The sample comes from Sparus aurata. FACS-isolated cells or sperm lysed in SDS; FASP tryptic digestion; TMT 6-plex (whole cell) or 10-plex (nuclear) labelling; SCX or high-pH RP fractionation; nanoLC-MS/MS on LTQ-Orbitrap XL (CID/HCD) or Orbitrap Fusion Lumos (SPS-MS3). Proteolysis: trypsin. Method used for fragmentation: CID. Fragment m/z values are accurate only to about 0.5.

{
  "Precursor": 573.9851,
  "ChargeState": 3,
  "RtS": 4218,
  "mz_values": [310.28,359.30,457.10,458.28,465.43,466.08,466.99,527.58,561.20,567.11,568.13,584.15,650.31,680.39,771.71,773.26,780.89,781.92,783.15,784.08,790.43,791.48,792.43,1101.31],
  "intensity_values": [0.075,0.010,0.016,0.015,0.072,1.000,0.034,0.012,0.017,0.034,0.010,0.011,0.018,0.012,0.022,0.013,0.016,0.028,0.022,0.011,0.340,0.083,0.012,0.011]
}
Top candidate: [TMT6plex]-MVTNDPVDSK[TMT6plex]R
Probability correct: 99%
Modifications: a TMT 6/10/11-plex tag on the N-terminus and a TMT 6/10/11-plex tag on K10; Chemical formula: C67[13C]8H128N18[15N]2O23S; Precursor mass error: -3.3 ppm; Backbone bonds with an ion: 2 of 10; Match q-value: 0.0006; Protein match: EF-hand domain-containing family member C2 (EFHC2, A0A671TRE6); Position in protein: 437-447; Observed mass: 1718.933 Da
Marked peaks:
y3^2: 310.28
y6^2: 466.08
b5: 790.43
b5 isotope: 791.48